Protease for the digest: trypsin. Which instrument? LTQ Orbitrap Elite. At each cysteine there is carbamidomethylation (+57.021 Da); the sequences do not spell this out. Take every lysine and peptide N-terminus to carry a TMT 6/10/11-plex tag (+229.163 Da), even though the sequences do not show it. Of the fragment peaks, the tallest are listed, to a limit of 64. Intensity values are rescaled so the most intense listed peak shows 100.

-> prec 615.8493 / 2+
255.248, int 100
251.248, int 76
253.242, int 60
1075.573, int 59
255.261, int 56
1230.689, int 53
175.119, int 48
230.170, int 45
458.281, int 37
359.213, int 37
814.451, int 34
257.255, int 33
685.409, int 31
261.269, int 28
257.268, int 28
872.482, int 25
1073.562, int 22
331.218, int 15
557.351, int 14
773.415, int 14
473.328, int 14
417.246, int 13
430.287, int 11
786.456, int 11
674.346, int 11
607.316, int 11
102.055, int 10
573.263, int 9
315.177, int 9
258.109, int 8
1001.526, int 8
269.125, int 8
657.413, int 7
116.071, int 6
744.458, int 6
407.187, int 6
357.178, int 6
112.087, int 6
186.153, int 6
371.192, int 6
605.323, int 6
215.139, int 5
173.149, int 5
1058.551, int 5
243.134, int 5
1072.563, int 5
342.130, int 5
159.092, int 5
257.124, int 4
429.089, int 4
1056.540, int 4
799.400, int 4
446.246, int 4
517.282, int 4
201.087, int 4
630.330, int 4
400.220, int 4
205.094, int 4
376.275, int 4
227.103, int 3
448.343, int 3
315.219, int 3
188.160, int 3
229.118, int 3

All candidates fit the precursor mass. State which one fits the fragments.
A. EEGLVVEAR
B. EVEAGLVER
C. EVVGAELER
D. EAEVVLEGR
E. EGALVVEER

The peptide is EVVGAELER (C).

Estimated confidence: 99%
Peak labels:
| m/z | ion |
|---|---|
| 1230.69 | precursor+ |
| 175.12 | y1+ |
| 230.17 | intact tag |
| 458.28 | b2+ |
| 359.21 | b1+ |
| 814.45 | b6+ |
| 685.41 | b5+ |
| 872.48 | y8+ |
| 331.22 | a1+ |
| 557.35 | b3+ |
| 773.42 | y7+ |
| 417.25 | y3+ |
| 430.29 | a2+ |
| 786.46 | a6+ |
| 674.35 | y6+ |
| 102.06 | immonium E |
| 258.11 | internal-GAE |
| 657.41 | a5+ |
| 357.18 | internal-VGAE |
| 112.09 | immonium R-NH3 |
| 371.19 | internal-GAEL |
| 400.22 | y3-NH3+ |